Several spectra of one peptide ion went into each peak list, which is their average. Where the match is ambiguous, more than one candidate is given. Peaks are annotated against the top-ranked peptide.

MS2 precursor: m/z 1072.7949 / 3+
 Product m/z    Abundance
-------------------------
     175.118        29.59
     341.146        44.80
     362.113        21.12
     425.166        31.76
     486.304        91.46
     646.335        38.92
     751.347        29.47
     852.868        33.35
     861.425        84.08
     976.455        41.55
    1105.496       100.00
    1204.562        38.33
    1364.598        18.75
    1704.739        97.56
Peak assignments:
175.12: y1
486.30: y4
646.34: y5
861.43: y7
976.46: y8
1105.50: y9
1204.56: y10
1364.60: y11
1704.74: y14
852.87: y14++
362.11: b4
341.15: PDQ internal
425.17: PPDD internal
Best match: SGGC[+57.0215]PPDDGPC[+57.0215]LLSVPDQC[+57.0215]VEDSQC[+57.0215]PLTR
Conf.: 90%
Calculated monoisotopic mass: 3215.3628 Da
Matched intensity: 96%
Source protein: WAP four-disulfide core domain protein 5 (WFDC5, Q8TCV5)
Location: 31-59
Organism: Homo sapiens

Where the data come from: Sample origin: Homo sapiens. Tandem mass spectra were obtained by HCD.